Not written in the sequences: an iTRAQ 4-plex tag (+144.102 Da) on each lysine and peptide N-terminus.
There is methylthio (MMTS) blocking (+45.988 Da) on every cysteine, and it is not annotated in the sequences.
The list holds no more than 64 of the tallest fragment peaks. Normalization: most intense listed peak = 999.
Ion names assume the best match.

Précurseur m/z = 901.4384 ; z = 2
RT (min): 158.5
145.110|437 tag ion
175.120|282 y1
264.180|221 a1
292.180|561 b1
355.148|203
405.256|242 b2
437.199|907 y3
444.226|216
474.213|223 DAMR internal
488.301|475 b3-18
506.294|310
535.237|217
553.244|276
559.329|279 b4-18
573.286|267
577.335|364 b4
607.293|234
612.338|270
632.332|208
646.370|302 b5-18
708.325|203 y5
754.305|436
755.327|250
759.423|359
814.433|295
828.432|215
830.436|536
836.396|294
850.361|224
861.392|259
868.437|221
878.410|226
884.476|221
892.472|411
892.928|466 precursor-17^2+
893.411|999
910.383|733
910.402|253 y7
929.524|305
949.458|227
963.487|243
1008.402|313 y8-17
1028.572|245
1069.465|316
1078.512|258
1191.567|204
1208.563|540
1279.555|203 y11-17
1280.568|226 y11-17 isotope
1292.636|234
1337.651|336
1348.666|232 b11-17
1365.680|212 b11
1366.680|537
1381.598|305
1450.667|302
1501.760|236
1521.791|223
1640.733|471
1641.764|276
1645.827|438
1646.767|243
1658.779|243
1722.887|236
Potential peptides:
- FLTASLDAMRDICR	tentative
- FLTASIDAMRDICR	tentative
Precursor neutral mass: 1800.862 Da

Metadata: Source organism: Acidithiobacillus ferrooxidans ATCC 53993. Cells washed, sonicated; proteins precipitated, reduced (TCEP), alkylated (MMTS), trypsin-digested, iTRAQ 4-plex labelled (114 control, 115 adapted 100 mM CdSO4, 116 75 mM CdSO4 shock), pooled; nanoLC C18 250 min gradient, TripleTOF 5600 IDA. Peptides were produced with trypsin as the protease. Acquisition instrument: TripleTOF 5600.